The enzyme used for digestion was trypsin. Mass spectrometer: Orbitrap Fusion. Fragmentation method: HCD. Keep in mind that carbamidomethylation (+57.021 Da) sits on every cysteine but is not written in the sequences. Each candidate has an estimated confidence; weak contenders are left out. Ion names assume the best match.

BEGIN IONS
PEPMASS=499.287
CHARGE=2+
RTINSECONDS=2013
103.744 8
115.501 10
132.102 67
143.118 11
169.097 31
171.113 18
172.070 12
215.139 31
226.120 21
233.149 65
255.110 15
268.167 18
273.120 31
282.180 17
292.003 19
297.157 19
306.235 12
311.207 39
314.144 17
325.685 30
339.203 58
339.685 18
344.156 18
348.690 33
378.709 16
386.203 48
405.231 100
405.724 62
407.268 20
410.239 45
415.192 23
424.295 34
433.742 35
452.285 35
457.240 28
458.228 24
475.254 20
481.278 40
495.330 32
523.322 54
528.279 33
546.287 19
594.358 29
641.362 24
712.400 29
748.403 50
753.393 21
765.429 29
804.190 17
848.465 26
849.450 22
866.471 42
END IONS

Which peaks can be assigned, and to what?
132.102 -> y1 +L | 233.149 -> y2 +T | 475.254 -> y5 +AGN | 546.287 -> y6 +A | 171.113 -> b2 +IG | 268.167 -> b3 +P | 339.203 -> b4 +A | 452.285 -> b5 +L | 523.322 -> b6 +A | 594.358 -> b7 +A | 765.429 -> b9 +GN | 866.471 -> b10 +T | 215.139 -> y2-H2O | 386.203 -> y4-H2O | 457.240 -> y5-H2O | 458.228 -> y5-NH3 | 528.279 -> y6-H2O | 641.362 -> y7-H2O | 712.400 -> y8-H2O | 748.403 -> b9-NH3 | 848.465 -> b10-H2O | 849.450 -> b10-NH3 | 143.118 -> a2 | 311.207 -> a4 | 495.330 -> a6 | 169.097 -> internal PA | 172.070 -> internal GN | 226.120 -> internal GPA | 255.110 -> internal GNT-H2O | 273.120 -> internal GNT | 282.180 -> internal PAL | 314.144 -> internal AAGN | 344.156 -> internal AGNT | 481.278 -> internal PALAAG

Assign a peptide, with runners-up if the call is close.
IGPALAAGNTL 99%

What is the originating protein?
Gamma-aminobutyraldehyde dehydrogenase (prr, A0A0D8FY51), residues 162 to 172.

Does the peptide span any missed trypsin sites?
No missed cleavages.

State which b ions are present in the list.
b2, b3, b4, b5, b6, b7, b9 and b10.

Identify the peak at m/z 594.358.
The m/z 594.358 peak is b7, meaning the first 7 residues (IGPALAA), charge 1+.